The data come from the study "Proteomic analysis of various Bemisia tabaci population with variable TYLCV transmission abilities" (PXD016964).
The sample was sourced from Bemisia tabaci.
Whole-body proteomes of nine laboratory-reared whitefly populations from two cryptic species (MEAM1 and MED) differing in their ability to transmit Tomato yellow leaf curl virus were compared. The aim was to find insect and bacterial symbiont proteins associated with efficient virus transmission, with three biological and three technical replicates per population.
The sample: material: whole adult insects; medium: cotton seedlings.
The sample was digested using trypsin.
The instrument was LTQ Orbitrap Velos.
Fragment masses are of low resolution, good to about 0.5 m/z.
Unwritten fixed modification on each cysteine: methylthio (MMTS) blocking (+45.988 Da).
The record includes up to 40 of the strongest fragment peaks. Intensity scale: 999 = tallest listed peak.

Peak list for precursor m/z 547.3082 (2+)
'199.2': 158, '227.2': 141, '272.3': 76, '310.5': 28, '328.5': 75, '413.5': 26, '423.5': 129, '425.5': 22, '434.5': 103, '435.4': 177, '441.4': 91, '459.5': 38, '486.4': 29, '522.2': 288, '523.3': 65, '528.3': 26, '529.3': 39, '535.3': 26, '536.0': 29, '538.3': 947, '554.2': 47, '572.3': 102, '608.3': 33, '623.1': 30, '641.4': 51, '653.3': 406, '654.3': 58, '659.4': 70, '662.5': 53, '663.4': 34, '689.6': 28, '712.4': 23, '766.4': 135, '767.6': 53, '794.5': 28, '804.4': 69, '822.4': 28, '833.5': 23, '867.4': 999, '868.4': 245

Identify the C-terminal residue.
R = arginine.

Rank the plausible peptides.
IITIMSYPR
Certainty: very strong
Other possibilities: none

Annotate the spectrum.
199.2 is a2, 227.2 is b2, 272.3 is y2, 434.5 is y7 2+, 435.4 is y3, 441.4 is b4, 522.2 is y4, 523.3 is y4 isotope, 538.3 is precursor-H2O 2+, 572.3 is b5, 641.4 is b6-H2O, 653.3 is y5, 654.3 is y5 isotope, 659.4 is b6, 766.4 is y6, 794.5 is a7, 804.4 is b7-H2O, 822.4 is b7, 867.4 is y7, 868.4 is y7 isotope

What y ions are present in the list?
y2, y3, y4, y5, y6 and y7.

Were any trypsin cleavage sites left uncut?
No site was missed.